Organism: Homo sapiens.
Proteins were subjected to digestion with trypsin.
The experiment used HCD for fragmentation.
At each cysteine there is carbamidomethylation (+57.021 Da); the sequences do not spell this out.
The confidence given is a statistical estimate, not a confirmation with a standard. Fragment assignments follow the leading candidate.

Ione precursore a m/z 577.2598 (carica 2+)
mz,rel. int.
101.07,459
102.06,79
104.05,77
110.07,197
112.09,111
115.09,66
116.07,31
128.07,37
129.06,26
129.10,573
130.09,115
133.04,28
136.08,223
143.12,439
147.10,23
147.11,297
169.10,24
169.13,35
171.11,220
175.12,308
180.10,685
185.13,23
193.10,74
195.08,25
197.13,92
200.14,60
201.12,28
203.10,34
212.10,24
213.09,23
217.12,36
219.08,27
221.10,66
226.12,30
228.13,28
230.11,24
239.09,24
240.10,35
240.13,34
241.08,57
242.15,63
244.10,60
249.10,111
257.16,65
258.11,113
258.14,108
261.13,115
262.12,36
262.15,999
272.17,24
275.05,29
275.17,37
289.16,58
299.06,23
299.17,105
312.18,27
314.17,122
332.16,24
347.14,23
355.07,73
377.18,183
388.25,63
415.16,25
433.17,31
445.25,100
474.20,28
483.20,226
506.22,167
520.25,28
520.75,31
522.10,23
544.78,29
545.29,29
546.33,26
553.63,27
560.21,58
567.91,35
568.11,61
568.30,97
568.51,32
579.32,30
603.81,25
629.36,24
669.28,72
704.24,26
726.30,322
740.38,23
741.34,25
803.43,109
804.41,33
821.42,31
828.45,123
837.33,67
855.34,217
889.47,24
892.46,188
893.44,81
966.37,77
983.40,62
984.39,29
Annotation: 175.12 -> y1 +R; 262.15 -> y2 +S; 377.18 -> y3 +N(+0.98); 506.22 -> y4 +E; 669.28 -> y5 +Y; 726.30 -> y6 +G; 855.34 -> y7 +E; 983.40 -> y8 +Q; 171.11 -> b2 +GL; 299.17 -> b3 +Q; 837.33 -> y7-H2O; 966.37 -> y8-NH3; 483.20 -> y8-H2O^2; 143.12 -> a2; 101.07 -> Imm-Q; 102.06 -> Imm-E; 112.09 -> Imm-R-NH3; 136.08 -> Imm-Y
ID: GLQEGYEN(+0.98)SR - very high
Mods: deamidation on N8 | Formula: C47H72N14O20 | Matched intensity: 44% | Bonds covered: 8 of 9 | From protein: (E3-independent) E2 ubiquitin-conjugating enzyme (UBE2O, Q9C0C9) | Residues: 1089-1098 | Organism: Homo sapiens | Precursor neutral mass: 1152.505 Da